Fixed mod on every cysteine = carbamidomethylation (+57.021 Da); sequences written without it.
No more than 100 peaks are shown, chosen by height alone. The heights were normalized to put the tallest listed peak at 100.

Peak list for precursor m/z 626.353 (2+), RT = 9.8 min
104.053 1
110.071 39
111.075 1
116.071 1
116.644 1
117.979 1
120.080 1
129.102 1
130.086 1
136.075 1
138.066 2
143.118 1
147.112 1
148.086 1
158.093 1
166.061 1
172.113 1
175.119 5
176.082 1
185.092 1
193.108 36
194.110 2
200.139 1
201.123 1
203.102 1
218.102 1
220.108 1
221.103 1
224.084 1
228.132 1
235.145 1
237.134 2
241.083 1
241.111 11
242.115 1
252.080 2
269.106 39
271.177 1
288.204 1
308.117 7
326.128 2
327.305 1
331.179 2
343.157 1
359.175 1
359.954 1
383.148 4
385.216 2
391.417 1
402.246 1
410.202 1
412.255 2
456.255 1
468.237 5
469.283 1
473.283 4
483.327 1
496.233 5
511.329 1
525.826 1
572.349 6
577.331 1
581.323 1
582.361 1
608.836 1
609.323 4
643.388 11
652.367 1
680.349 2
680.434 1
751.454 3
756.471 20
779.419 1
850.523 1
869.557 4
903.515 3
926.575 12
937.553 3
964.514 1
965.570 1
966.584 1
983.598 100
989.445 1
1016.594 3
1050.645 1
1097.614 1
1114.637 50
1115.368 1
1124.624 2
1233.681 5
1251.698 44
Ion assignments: 104.053 is immonium M, 110.071 is immonium H, 111.075 is immonium H M+1, 158.093 is y1-NH3, 175.119 is y1, 200.139 is internal NI-CO, 228.132 is internal NI, 241.111 is a2, 242.115 is a2 M+1, 269.106 is b2, 271.177 is y2-NH3, 288.204 is y2, 308.117 is b3-H2O, 326.128 is b3, 359.175 is internal MGGI, 383.148 is b4, 385.216 is y3-NH3, 402.246 is y3, 456.255 is y4-NH3, 468.237 is a5, 473.283 is y4, 496.233 is b5, 572.349 is y5, 581.323 is a6, 609.323 is b6, 643.388 is y6, 680.349 is b7, 756.471 is y7, 779.419 is b8, 869.557 is y8, 926.575 is y9, 983.598 is y10, 1097.614 is y11-NH3, 1114.637 is y11, 1251.698 is prec
Sequence: HMGGILAVANIR
Confidence: almost certain, 99%
Lower-ranked matches: n/a
PTMs: none
Theoretical neutral mass: 1250.6918 Da
Matched intensity: 80%
Bonds covered: 11 of 11
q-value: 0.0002
Stretches of unproven order: none

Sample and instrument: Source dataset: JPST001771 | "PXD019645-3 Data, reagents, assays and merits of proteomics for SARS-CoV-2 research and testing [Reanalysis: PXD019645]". Sample conditions: material: cells. Protease for the digest: trypsin. Data acquired on Orbitrap Fusion Lumos.